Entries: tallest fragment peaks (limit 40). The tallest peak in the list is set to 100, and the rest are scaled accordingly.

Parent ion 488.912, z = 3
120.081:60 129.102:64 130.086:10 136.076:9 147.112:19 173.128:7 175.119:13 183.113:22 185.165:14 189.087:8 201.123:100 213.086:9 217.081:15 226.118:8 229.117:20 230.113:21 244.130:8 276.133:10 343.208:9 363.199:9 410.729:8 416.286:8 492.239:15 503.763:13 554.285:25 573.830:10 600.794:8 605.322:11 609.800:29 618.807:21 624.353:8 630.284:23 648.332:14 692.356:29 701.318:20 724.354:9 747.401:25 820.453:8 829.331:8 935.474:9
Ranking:
1. DLETADKSIETSR (confidence 0.99)
Theoretical neutral mass: 1463.7104 Da | Backbone bonds with an ion: 10 of 12 | Residues whose order the peaks leave open: D1-L2, T11-S12
Explained peaks:
175.119	y(1)
189.087	internal TS
201.123	a(2)
229.117	b(2)
244.130	internal DK
363.199	y(3)
410.729	y(7)(2+)
492.239	y(4)
503.763	y(9)(2+)
554.285	y(10)(2+)
605.322	y(5)
609.800	y(11)-H2O(2+)
618.807	y(11)(2+)
692.356	y(6)
820.453	y(7)
935.474	y(8)

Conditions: Proteins were subjected to digestion with trypsin. Tandem mass spectra were obtained by HCD.